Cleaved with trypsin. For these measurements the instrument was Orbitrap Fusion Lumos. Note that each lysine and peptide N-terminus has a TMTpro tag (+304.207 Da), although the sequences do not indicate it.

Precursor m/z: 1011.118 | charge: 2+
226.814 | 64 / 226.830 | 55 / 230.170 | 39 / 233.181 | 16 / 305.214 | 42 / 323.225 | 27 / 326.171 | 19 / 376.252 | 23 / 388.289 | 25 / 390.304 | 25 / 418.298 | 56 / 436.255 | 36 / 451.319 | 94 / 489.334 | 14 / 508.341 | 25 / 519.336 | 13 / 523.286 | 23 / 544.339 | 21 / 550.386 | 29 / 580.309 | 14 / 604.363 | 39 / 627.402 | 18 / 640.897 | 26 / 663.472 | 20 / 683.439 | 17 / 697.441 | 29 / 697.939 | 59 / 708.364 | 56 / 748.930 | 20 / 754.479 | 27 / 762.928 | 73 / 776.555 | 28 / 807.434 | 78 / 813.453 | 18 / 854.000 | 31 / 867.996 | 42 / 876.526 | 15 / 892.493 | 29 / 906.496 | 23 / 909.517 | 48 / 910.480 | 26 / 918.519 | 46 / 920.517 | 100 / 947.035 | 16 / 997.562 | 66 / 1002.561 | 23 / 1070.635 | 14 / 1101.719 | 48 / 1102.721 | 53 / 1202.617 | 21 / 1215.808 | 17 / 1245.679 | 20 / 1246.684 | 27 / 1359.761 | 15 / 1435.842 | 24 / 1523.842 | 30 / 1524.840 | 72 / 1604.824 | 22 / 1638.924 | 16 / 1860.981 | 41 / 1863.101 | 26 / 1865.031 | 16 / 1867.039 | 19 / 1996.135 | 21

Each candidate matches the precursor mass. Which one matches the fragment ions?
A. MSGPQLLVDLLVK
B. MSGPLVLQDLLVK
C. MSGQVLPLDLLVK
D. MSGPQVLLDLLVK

Answer: C

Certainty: 0.99
Labelled peaks:
451.319	y1
550.386	y2
663.472	y3
776.555	y4
1101.719	y7
436.255	b1
523.286	b2
580.309	b3
708.364	b4
807.434	b5
920.517	b6
1245.679	b9
326.171	internal-PLD
305.214	whole tag
1102.721	y7 isotope
1246.684	b9 isotope